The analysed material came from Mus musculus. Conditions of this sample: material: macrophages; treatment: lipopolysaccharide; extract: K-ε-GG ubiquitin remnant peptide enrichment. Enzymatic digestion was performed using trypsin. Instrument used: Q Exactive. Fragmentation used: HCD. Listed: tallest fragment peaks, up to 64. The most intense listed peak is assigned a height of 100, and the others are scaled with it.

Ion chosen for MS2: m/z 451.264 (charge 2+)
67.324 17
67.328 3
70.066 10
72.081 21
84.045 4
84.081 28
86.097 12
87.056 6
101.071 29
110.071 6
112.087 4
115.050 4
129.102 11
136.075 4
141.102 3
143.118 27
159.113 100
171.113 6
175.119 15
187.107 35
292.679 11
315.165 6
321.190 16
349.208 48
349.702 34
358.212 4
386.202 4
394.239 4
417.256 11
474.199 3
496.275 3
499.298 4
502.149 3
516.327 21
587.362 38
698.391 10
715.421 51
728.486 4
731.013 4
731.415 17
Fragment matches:
* 175.119 = y1 +R
* 417.256 = y2 +K[GG]
* 516.327 = y3 +V
* 587.362 = y4 +A
* 715.421 = y5 +Q
* 358.212 = y5^2
* 187.107 = b2 +SV
* 315.165 = b3 +Q
* 386.202 = b4 +A
* 499.298 = y3-NH3
* 698.391 = y5-NH3
* 349.702 = y5-NH3^2
* 159.113 = a2
* 143.118 = int AV-CO
* 171.113 = int AV
* 72.081 = imm V
* 84.045 = imm Q-NH3
* 101.071 = imm Q
* 112.087 = imm R-NH3
Rank 1: SVQAVK[GG]R 0.99
Modified residues: a diglycine remnant of ubiquitin on K6 | Elemental formula: C37H68N14O12 | Calculated monoisotopic mass: 900.5141 Da | Matched intensity: 66% | Backbone bonds with an ion: 5 of 6 | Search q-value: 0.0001 | Species: Mus musculus | Observed mass: 900.513 Da | Order taken from the database: S1-V2